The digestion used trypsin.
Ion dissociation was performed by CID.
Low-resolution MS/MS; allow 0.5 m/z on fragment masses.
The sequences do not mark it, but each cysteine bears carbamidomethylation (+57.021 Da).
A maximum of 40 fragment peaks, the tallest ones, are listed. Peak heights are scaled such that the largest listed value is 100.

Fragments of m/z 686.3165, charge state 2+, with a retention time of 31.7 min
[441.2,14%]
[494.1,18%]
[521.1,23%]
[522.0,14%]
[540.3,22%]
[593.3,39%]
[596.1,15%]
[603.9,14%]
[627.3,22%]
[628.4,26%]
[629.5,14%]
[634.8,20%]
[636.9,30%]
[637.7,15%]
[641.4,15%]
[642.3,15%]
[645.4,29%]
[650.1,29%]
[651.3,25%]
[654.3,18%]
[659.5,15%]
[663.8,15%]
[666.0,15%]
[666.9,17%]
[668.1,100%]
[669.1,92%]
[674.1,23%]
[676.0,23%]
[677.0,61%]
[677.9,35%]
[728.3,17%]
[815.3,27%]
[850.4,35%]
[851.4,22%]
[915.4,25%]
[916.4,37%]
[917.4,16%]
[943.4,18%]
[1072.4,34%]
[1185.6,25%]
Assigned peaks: y5 (627.3), y6 +T (728.3), y7 +S (815.3), y8 +Q (943.4), y9 +E (1072.4), y10 +I (1185.6), y10^2+ (593.3), b5-NH3 or y4 (540.3), precursor-H2O^2+ (677.0)
Candidate peptides: {"SVIEQSTSDYDK": 0.99}
Modified residues: none
Elemental formula: C57H90N14O25
Monoisotopic mass: 1370.6202 Da
Matched intensity: 25%
Cleavages seen: 6 of 11
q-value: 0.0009
Measured neutral mass: 1370.618 Da
Order taken from the database: S1-V2, S8-K12